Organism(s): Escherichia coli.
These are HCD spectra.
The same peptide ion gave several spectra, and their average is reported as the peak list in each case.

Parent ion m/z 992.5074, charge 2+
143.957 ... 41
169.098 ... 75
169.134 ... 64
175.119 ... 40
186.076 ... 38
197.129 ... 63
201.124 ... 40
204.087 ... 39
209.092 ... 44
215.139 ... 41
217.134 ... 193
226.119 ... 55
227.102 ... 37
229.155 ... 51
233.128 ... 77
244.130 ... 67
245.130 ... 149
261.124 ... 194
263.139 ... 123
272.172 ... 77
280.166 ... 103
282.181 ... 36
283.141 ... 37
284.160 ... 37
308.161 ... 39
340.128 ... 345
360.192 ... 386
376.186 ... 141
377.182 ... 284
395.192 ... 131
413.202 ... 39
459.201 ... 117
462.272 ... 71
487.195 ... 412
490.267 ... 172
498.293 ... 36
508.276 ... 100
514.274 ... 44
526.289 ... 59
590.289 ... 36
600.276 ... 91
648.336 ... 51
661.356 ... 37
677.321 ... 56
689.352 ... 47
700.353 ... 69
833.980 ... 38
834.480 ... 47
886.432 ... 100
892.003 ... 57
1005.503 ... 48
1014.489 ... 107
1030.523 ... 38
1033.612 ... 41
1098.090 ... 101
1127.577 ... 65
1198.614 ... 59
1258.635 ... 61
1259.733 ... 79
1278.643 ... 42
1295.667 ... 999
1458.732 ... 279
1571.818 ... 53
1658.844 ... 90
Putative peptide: EPVSLYPALQWWNQPR [almost certain]
Mods: none; Chemical formula: C94H134N24O24; Explained intensity: 40%; Order not fixed by the main ion series: E1-P2, N13-Q14
Peak identities:
143.957 ... 41 unassigned
169.098 ... 75 unassigned
169.134 ... 64 unassigned
175.119 ... 40 y1
186.076 ... 38 unassigned
197.129 ... 63 unassigned
201.124 ... 40 unassigned
204.087 ... 39 unassigned
209.092 ... 44 b2-H2O
215.139 ... 41 unassigned
217.134 ... 193 unassigned
226.119 ... 55 unassigned
227.102 ... 37 b2
229.155 ... 51 unassigned
233.128 ... 77 unassigned
244.130 ... 67 unassigned
245.130 ... 149 unassigned
261.124 ... 194 unassigned
263.139 ... 123 unassigned
272.172 ... 77 y2
280.166 ... 103 unassigned
282.181 ... 36 PAL internal
283.141 ... 37 unassigned
284.160 ... 37 PVS internal
308.161 ... 39 b3-H2O
340.128 ... 345 unassigned
360.192 ... 386 unassigned
376.186 ... 141 unassigned
377.182 ... 284 unassigned
395.192 ... 131 b4-H2O
413.202 ... 39 b4
459.201 ... 117 unassigned
462.272 ... 71 unassigned
487.195 ... 412 unassigned
490.267 ... 172 unassigned
498.293 ... 36 a5
508.276 ... 100 b5-H2O
514.274 ... 44 y4
526.289 ... 59 b5
590.289 ... 36 unassigned
600.276 ... 91 unassigned
648.336 ... 51 y10²⁺
661.356 ... 37 a6
677.321 ... 56 unassigned
689.352 ... 47 b6
700.353 ... 69 y5
833.980 ... 38 unassigned
834.480 ... 47 unassigned
886.432 ... 100 y6
892.003 ... 57 unassigned
1005.503 ... 48 unassigned
1014.489 ... 107 y7
1030.523 ... 38 unassigned
1033.612 ... 41 unassigned
1098.090 ... 101 unassigned
1127.577 ... 65 y8
1198.614 ... 59 y9
1258.635 ... 61 unassigned
1259.733 ... 79 unassigned
1278.643 ... 42 y10-NH3
1295.667 ... 999 y10
1458.732 ... 279 y11
1571.818 ... 53 y12
1658.844 ... 90 y13